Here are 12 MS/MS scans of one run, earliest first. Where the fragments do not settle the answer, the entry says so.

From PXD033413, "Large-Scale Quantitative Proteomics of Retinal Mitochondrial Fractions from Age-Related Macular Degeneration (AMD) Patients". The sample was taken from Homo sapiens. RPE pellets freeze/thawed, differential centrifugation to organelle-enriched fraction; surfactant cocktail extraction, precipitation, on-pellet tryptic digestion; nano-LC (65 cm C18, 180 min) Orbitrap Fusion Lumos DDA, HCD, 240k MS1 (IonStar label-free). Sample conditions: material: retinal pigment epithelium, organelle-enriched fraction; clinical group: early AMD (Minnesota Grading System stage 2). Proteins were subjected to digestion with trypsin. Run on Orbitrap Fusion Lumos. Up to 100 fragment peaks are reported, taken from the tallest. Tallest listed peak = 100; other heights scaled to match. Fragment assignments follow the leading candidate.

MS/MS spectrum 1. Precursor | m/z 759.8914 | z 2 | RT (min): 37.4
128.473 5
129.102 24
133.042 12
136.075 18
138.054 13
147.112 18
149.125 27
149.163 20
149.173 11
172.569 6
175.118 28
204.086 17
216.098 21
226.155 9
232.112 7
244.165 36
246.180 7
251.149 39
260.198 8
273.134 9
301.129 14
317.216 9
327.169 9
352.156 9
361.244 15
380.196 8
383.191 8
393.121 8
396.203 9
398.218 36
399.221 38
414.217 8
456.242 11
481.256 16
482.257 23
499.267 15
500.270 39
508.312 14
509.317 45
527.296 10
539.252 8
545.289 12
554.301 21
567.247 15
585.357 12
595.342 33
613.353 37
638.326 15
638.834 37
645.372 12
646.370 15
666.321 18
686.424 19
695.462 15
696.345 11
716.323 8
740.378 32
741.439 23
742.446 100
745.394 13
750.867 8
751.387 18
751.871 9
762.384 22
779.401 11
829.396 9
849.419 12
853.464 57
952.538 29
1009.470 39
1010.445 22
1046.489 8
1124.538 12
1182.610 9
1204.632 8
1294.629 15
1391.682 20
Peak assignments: 175.118 y1, 216.098 b2, 539.252 a5, 554.301 y5, 567.247 b5, 638.326 a6, 666.321 b6, 740.378 y6, 751.387 parent-NH3(2+), 762.384 b7-NH3, 779.401 b7, 853.464 y7, 952.538 y8, 1204.632 y10
Interpretation: SQVDHVIWPD(-18.01)GKR
Estimated confidence: high, 85%
Not ruled out: none
Molecular formula: C68H103N21O19
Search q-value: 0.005
Residues whose order the peaks leave open: S1-Q2, D4-H5, P9-K12

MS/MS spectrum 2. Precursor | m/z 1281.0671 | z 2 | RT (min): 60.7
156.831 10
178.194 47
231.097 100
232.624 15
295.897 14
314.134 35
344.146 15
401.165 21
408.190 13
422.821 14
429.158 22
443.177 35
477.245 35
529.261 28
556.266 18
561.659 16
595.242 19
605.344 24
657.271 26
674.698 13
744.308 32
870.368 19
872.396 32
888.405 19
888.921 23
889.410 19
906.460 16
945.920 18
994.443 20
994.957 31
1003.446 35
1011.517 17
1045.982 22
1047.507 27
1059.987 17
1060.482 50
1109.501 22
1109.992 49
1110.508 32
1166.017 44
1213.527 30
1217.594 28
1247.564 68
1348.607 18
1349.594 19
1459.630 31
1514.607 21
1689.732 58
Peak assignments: 231.097 y2, 314.134 int. DPT, 344.146 b3, 401.165 int. PTDS, 429.158 int. DDPT, 443.177 y4, 477.245 int. PEHI, 529.261 int. PTDSK, 556.266 y5, 657.271 b6, 744.308 b7, 872.396 b8, 994.443 b17-H2O(2+), 1003.446 b17(2+), 1047.507 y9, 1059.987 b18(2+), 1109.501 y19(2+), 1166.017 b20(2+), 1213.527 b11, 1348.607 y11, 1514.607 b13, 1689.732 y14
Interpretation: IDDPTDSKPEDWDKPEHIPDPD
Estimated confidence: high, 90%
Not ruled out: none
Molecular formula: C111H161N27O43
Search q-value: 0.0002
Source protein: Calreticulin (CALR, P27797)
Termini: one end was not made by the enzyme
Residues whose order the peaks leave open: I1-D3, P4-D6, P9-D11, W12-D13, K14-H17, P19-D20, P21-D22

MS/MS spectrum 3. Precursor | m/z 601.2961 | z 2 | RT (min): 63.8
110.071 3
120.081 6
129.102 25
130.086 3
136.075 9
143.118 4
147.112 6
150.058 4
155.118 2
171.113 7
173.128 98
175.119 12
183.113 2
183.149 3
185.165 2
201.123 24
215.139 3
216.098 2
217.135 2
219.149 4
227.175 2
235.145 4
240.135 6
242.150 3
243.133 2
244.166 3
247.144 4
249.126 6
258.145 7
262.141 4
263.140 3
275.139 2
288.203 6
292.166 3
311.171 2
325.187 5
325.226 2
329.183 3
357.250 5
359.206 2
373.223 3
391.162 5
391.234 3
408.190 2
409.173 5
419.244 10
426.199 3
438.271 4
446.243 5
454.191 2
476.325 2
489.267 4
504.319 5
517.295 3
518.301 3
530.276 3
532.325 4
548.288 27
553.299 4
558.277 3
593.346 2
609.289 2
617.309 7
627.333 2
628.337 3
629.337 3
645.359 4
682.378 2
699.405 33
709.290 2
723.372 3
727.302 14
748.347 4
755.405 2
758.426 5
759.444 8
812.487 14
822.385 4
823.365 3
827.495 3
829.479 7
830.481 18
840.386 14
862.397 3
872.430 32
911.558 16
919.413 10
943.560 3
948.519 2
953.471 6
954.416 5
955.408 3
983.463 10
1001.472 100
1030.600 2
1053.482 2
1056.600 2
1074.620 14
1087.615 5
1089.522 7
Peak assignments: 173.128 a2, 175.119 y1, 183.113 b2-H2O, 201.123 b2, 215.139 int. LE-CO, 243.133 int. LE, 288.203 y2, 409.173 b4-H2O, 419.244 y3, 454.191 int. ED(-18.01)QV, 530.276 y4-H2O, 548.288 y4, 629.337 y5-H2O, 872.430 y7, 983.463 y8-H2O, 1001.472 y8
Interpretation: SLED(-18.01)QVEMLR
Estimated confidence: high, 90%
Not ruled out: none
Molecular formula: C50H84N14O18S
Source protein: Glucosidase 2 subunit beta (PRKCSH, P14314)
Residues whose order the peaks leave open: S1-L2, D4-V6

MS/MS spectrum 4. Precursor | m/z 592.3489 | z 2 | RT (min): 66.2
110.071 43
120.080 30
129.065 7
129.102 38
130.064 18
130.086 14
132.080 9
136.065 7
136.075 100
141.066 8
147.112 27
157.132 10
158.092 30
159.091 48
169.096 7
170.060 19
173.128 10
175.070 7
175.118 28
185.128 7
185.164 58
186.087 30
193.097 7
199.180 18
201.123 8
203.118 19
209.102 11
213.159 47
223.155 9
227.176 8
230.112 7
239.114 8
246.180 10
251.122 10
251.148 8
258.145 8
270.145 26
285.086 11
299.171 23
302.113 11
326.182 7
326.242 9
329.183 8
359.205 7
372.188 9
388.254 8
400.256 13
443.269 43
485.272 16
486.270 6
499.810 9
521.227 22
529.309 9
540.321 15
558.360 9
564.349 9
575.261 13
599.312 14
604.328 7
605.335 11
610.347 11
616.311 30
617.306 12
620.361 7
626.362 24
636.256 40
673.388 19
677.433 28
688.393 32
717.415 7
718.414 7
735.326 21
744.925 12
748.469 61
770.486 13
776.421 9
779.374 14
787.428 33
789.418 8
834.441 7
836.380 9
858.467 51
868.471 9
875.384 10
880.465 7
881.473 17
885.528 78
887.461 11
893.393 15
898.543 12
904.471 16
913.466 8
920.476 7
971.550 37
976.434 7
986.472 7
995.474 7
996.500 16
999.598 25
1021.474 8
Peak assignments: 110.071 H immonium, 136.075 Y immonium, 158.092 a2, 175.118 y1, 186.087 b2, 299.171 b3, 443.269 y7(2+), 499.810 y8(2+), 564.349 y4, 677.433 y5, 748.469 y6, 885.528 y7
Interpretation: NAIHAILLYR
Estimated confidence: very high, 99%
Not ruled out: none
Molecular formula: C55H90N16O13
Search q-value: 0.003
Source protein: Carnitine O-palmitoyltransferase 1, liver isoform (CPT1A, P50416)
Termini: one end was not made by the enzyme
Residues whose order the peaks leave open: N1-A2, L7-Y9

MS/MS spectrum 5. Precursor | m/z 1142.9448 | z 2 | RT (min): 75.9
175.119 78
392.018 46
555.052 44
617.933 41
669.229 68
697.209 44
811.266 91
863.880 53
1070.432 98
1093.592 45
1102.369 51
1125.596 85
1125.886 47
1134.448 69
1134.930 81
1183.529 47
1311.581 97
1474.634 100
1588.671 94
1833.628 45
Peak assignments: 175.119 y1, 697.209 b5, 811.266 b6, 1070.432 y7, 1102.369 b8, 1134.448 parent-NH3(2+), 1183.529 y8, 1311.581 y9, 1474.634 y10, 1588.671 y11
Interpretation: C(+57.02)Q(-17.03)QC(+57.02)HNYQLC(+57.02)QNC(+57.02)FWR
Estimated confidence: very low, 20%
Not ruled out: C(+57.02)QQ(-17.03)C(+57.02)HNYQLC(+57.02)QNC(+57.02)FWR (very low, 20%)
The fragments leave the site open.

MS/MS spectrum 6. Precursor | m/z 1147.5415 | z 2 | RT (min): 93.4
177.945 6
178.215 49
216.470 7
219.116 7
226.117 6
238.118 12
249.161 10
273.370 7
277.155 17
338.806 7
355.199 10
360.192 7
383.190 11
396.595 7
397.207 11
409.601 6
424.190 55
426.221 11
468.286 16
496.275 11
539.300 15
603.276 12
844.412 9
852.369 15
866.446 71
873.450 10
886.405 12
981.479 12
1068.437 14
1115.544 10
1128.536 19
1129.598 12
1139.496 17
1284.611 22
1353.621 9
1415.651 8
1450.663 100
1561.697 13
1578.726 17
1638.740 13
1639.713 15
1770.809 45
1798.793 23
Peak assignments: 355.199 int. PSAV, 397.207 b4, 496.275 b5, 844.412 b8, 852.369 y7, 1068.437 y9, 1139.496 y10, 1353.621 y12, 1450.663 y13, 1561.697 y14-NH3, 1578.726 y14, 1798.793 y16
Interpretation: (+27.99)-IPSAVGYQPTLATDMGTMQER
Estimated confidence: very low, 20%
Not ruled out: IPS(+27.99)AVGYQPTLATDMGTMQER (very low, 20%)
The fragments leave the site open.

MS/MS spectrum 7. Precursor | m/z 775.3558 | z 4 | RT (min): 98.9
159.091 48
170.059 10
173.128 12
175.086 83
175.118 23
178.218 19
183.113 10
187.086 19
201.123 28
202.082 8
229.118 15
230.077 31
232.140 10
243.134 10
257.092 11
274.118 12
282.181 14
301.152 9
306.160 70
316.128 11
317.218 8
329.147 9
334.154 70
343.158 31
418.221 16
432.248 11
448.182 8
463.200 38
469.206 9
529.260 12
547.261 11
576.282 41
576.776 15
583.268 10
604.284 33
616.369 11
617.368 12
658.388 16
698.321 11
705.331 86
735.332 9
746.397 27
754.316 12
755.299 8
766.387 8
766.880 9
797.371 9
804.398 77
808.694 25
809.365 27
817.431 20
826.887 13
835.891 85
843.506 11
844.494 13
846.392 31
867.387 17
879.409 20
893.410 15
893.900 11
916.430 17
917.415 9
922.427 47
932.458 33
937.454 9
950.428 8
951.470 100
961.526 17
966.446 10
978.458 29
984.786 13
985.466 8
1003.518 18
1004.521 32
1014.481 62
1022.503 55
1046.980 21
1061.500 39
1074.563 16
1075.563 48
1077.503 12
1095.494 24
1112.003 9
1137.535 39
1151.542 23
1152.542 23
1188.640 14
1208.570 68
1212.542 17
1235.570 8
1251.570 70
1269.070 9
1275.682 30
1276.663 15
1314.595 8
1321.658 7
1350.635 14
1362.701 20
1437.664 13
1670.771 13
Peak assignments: 159.091 W immonium, 175.118 y1, 306.160 a2, 334.154 b2, 463.200 b3, 576.282 y10(2+), 658.388 y5, 698.321 y19(3+), 808.694 y22(3+), 826.887 y15-H2O(2+), 835.891 y15(2+), 846.392 y23(3+), 879.409 y24(3+), 893.410 y16(2+), 922.427 y25(3+), 978.458 y18(2+), 1014.481 y9, 1046.980 y19(2+), 1151.542 y10, 1152.542 y10 iso1, 1212.542 y22(2+), 1269.070 y23(2+), 1314.595 y11, 1670.771 y15
Interpretation: FWEVISDEHGIDPTGTYHGD(-18.01)SDLQLER
Estimated confidence: low, 40%
Not ruled out: FWEVISDEHGIDPTGTYHGDSD(-18.01)LQLER (very low, 35%); FWEVISDEHGIDPTGTYHGDS(-18.01)DLQLER (very low, 10%)
The fragments leave the site open.

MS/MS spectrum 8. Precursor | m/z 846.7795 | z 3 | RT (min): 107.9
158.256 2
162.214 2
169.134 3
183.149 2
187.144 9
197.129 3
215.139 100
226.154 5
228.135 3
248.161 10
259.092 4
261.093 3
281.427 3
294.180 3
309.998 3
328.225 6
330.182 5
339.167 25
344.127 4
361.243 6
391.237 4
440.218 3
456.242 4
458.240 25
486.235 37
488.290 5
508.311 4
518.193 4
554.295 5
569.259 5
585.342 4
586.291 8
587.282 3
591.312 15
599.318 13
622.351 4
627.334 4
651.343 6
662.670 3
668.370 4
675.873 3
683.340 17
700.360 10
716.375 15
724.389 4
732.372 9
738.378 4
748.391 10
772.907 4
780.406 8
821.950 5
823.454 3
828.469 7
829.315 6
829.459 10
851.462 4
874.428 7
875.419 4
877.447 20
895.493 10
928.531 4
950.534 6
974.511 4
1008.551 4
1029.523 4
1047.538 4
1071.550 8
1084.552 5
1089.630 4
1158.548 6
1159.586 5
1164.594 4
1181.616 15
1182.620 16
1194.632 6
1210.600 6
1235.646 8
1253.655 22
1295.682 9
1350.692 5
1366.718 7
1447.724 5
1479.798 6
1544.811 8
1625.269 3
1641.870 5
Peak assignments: no assignments
Interpretation: none found

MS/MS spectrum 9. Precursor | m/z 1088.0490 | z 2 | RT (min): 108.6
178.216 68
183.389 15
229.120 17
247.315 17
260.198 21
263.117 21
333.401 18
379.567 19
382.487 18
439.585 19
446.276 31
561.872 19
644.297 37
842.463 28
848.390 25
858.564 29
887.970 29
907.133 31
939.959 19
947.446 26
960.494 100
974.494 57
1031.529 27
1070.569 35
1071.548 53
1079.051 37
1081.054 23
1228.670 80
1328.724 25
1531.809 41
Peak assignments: 229.120 b2, 260.198 y2, 446.276 y3, 644.297 b6, 848.390 b8, 887.970 y15(2+), 947.446 b9, 1031.529 y18(2+), 1079.051 parent-H2O(2+), 1228.670 y10, 1531.809 y13
Interpretation: IDGDKDGFVTVDELKD(-18.01)WIK
Estimated confidence: very low, 15%
Not ruled out: IDGDKDGFVTVD(-18.01)ELKDWIK (very low, 15%); IDGDKDGFVT(-18.01)VDELKDWIK (very low, 5%)
The fragments leave the site open.

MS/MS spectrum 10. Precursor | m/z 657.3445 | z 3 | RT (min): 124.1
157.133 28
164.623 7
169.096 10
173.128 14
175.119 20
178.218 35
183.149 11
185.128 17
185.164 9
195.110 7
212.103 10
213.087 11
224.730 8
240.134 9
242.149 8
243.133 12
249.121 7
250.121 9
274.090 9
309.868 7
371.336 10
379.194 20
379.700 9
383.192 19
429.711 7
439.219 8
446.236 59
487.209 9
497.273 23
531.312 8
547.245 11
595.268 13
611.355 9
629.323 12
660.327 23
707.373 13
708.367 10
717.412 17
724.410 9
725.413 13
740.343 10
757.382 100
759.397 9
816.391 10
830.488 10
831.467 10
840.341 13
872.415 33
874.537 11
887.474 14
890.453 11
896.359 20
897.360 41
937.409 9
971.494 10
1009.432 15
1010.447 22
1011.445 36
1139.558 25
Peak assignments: 157.133 a2, 175.119 y1, 185.128 b2, 379.194 y7(2+), 383.192 int. PAVD, 547.245 y5, 660.327 y6, 708.367 y13(2+), 740.343 y7-NH3, 757.382 y7, 831.467 b8, 872.415 y8, 971.494 y9, 1139.558 y11
Interpretation: AIAELGIYPAVDPLD(-18.01)STSR
Estimated confidence: low, 45%
Not ruled out: AIAELGIYPAVDPLDST(-18.01)SR (very low, 15%); AIAELGIYPAVDPLDSTS(-18.01)R (very low, 15%); AIAELGIYPAVDPLDS(-18.01)TSR (very low, 15%)
The fragments leave the site open.
Source protein: ATP synthase F(1) complex subunit beta, mitochondrial (ATP5F1B, P06576)

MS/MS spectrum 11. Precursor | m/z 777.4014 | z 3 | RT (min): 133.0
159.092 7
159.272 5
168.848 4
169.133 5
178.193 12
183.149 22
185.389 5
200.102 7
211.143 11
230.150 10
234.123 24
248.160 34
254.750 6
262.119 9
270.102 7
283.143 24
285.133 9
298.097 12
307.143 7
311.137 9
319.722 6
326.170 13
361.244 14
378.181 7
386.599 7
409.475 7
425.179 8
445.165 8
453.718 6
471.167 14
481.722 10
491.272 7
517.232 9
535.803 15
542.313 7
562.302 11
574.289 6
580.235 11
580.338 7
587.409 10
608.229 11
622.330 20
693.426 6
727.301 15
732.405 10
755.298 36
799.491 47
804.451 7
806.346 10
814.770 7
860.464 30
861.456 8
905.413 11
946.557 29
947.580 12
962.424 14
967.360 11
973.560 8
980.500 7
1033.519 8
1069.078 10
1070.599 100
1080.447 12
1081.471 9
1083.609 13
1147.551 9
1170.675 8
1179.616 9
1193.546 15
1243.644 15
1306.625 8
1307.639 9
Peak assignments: 234.123 a2, 262.119 b2, 307.143 y2, 378.181 y3, 425.179 b3, 535.803 y11(2+), 562.302 y5, 732.405 y7, 806.346 b8, 860.464 y9, 905.413 b9, 962.424 b10, 973.560 y10, 1070.599 y11
Interpretation: NFYGGN(-17.03)GIVGAQVPLGAGIALAC(+57.02)K
Estimated confidence: moderate, 65%
Not ruled out: none

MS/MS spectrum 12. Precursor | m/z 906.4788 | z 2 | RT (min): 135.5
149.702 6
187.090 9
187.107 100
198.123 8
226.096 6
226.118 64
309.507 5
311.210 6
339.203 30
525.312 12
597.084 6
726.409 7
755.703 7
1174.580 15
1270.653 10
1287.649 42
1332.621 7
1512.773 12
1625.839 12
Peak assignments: 187.107 y2, 226.118 b2-NH3, 339.203 int. LPQ, 525.312 y5, 726.409 b7, 1174.580 b11, 1270.653 b12-NH3, 1287.649 b12, 1512.773 b14, 1625.839 b15
Interpretation: NKDGVLVDEFGLPQIPA
Estimated confidence: high, 85%
Not ruled out: none
Molecular formula: C82H130N20O26
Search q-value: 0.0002
Source protein: Charged multivesicular body protein 5 (CHMP5, Q9NZZ3)
Termini: one end was not made by the enzyme
Residues whose order the peaks leave open: N1-V7, D8-G11, P13-Q14, P16-A17